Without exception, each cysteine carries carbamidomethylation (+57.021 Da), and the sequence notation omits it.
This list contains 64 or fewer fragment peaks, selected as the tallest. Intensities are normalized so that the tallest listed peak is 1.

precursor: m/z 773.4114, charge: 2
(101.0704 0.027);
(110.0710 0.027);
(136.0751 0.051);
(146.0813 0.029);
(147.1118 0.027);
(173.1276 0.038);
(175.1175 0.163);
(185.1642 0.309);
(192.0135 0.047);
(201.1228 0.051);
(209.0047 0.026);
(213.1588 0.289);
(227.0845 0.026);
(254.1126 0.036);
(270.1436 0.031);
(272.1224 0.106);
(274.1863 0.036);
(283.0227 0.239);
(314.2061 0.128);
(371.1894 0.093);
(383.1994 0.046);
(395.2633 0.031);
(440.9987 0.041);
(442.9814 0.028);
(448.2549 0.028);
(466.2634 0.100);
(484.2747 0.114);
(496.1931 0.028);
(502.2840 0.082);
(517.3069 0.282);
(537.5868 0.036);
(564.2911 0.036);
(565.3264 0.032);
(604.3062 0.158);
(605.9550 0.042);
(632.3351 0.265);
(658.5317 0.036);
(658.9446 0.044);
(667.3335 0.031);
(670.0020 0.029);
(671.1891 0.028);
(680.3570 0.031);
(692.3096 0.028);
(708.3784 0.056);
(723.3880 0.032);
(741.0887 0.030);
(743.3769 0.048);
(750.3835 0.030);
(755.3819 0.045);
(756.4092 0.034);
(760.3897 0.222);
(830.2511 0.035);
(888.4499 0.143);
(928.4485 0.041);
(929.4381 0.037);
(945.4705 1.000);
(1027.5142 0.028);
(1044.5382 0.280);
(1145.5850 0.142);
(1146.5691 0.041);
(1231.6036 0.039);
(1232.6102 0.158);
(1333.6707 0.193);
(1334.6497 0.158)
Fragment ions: immonium Q = 101.0704, int(VT-CO) = 173.1276, y1 = 175.1175, a2 = 185.1642, int(VT) = 201.1228, b2 = 213.1588, y2 = 274.1863, b3 = 314.2061, b5-H2O = 484.2747, b5 = 502.2840, y5 = 517.3069, y11-H2O²⁺ = 564.2911, y6 = 632.3351, y13²⁺ = 667.3335, y7 = 760.3897, y8 = 888.4499, y9-NH3 = 928.4485, y9 = 945.4705, y10-NH3 = 1027.5142, y10 = 1044.5382, y11 = 1145.5850, y12 = 1232.6102, y13 = 1333.6707
Proposed sequence: LVTSTVGQQN[Deamidated]GSVVR [confident, 99%]
PTMs: deamidation on N10
Chemical formula: C64H112N20O24
Monoisotopic mass: 1544.8158 Da
Precursor mass error: -4.9 ppm
Cleavages seen: 11 of 14
Protein: Host cell factor 1 (HCFC1, P51610)
Residues: 1059-1073
Precursor neutral mass: 1544.808 Da
Order not shown by the fragments: L1-V2, G11-V13

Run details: The sample was prepared from Homo sapiens. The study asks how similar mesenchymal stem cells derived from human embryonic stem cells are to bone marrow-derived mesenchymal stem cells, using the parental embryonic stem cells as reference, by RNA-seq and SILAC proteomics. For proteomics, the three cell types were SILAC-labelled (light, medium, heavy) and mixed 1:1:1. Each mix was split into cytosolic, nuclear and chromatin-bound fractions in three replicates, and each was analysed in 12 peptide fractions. Sample details: material: cultured cells; method: SILAC triplex (light, medium, heavy), Q Exactive HCD DDA; mixed cell types: embryonic stem cells, embryonic stem cell-derived MSC, bone marrow-derived MSC; extract: nuclear protein fraction; fraction: 10. Fragmentation by HCD.